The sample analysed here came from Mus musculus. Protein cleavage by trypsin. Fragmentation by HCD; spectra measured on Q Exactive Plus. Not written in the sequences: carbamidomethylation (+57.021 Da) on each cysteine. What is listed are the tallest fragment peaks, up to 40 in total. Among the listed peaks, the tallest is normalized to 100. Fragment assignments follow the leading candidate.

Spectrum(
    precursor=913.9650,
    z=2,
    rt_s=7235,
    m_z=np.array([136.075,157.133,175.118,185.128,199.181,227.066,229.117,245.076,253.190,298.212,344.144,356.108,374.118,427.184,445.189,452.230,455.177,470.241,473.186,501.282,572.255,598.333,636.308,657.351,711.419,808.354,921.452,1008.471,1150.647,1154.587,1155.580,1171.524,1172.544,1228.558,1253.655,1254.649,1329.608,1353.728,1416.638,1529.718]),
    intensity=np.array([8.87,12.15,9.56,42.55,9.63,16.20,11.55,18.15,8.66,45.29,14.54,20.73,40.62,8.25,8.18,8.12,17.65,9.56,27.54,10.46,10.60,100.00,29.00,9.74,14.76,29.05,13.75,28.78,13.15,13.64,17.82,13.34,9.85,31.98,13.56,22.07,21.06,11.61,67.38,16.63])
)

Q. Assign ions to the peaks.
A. 136.075 is immonium Y, 157.133 is a2, 175.118 is y1, 185.128 is b2, 298.212 is b3, 636.308 is y5, 808.354 is y7, 1008.471 is y9, 1171.524 is y10, 1228.558 is y11, 1329.608 is y12, 1416.638 is y13, 1529.718 is y14

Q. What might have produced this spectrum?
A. ALLISTGYSLGDAEFNR [0.99]
Probably co-isolated: EDEVVVNDVDLPPWAK, charge 2, m/z 912.96; its peaks: 245.076 is b2, 374.118 is b3, 473.186 is b4, 501.282 is y4, 572.255 is b5, 598.333 is y5, 711.419 is y6, 1154.587 is y10, 1253.655 is y11